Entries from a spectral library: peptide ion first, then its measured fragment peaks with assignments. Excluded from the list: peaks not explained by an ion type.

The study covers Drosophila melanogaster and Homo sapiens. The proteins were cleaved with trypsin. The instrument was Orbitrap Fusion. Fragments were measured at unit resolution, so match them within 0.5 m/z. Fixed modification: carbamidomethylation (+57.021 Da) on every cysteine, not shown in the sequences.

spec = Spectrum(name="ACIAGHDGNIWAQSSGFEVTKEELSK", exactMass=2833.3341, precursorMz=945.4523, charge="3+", peak_list=[(120.1,19,"imm F"),(129.1,34,"y1-H2O"),(147.1,27,"y1"),(159.1,95,"imm W"),(204.0,12,"a2"),(232.0,53,"b2"),(234.1,27,"y2"),(330.1,12,"y3-NH3"),(345.0,26,"b3"),(347.2,15,"y3"),(467.4,11,"y8 2+"),(476.2,14,"y4"),(598.4,23,"b11 2+"),(605.3,30,"y5"),(633.9,43,"b12 2+ or y11 2+"),(677.5,28,"y12 2+"),(725.3,20,"b7"),(741.4,12,"b14 2+"),(820.4,19,"y15 2+"),(834.3,44,"y7"),(835.3,19,"y7 isotope"),(896.2,35,"b9"),(897.1,20,"b9 isotope"),(913.4,26,"y16 2+"),(933.4,29,"y8"),(934.4,15,"y8 isotope"),(939.8,45,"prec-H2O 3+"),(1009.3,100,"b10"),(1010.3,49,"b10 isotope"),(1055.6,15,"y19 2+"),(1062.3,17,"y9"),(1113.1,13,"y20 2+"),(1195.4,18,"b11"),(1196.4,13,"b11 isotope"),(1209.7,13,"y10"),(1266.5,19,"y11 or b12"),(1302.3,15,"y24 2+")])
Certainty: 99%